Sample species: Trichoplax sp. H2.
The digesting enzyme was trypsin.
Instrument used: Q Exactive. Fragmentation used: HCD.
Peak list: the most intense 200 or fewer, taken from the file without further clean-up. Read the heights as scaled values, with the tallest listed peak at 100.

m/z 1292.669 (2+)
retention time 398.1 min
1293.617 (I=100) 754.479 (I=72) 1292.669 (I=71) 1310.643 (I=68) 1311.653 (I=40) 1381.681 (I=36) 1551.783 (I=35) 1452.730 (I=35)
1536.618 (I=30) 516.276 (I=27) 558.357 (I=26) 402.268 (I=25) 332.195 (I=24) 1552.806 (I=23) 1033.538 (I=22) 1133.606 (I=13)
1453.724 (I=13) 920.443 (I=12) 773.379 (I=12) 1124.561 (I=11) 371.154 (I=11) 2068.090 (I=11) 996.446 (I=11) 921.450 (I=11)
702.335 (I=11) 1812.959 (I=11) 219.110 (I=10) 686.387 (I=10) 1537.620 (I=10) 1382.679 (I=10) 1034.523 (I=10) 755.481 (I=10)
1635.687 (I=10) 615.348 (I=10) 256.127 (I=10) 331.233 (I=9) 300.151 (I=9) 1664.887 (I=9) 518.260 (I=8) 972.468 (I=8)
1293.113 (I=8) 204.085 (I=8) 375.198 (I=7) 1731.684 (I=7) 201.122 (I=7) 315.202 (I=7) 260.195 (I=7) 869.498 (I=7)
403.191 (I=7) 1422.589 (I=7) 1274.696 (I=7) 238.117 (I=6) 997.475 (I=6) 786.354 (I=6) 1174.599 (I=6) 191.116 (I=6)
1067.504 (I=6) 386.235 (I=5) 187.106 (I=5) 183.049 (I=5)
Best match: AFLADPSAFIVAAPVAAAGEAEEAKPA
Probability correct: 99%
Modified residues: none
Elemental formula: C118H182N28O37
Theoretical neutral mass: 2583.3221 Da
Matched intensity: 46%
Cleavages seen: 14 of 26
From protein: 60S acidic ribosomal protein P0 (TRIADDRAFT_63360, B3S429)
Observed mass: 2583.323 Da
Termini: one end was not made by the enzyme
Marked peaks: 187.106 -> y2, 315.202 -> y3, 386.235 -> y4, 972.468 -> y10, 1310.643 -> y14, 1381.681 -> y15, 1452.730 -> y16, 1551.783 -> y17, 1664.887 -> y18, 219.110 -> b2, 332.195 -> b3, 518.260 -> b5, 702.335 -> b7, 773.379 -> b8, 920.443 -> b9, 1033.538 -> b10, 1274.696 -> b13, 1174.599 -> y25-H2O(2+), 191.116 -> a2, 238.117 -> internal-PSA-H2O, 256.127 -> internal-PSA, 300.151 -> internal-LAD, 371.154 -> internal-ADPS, 516.276 -> internal-PSAFI, 615.348 -> internal-PSAFIV, 921.450 -> b9+i, 1311.653 -> y14+i, 1382.679 -> y15+i, 1453.724 -> y16+i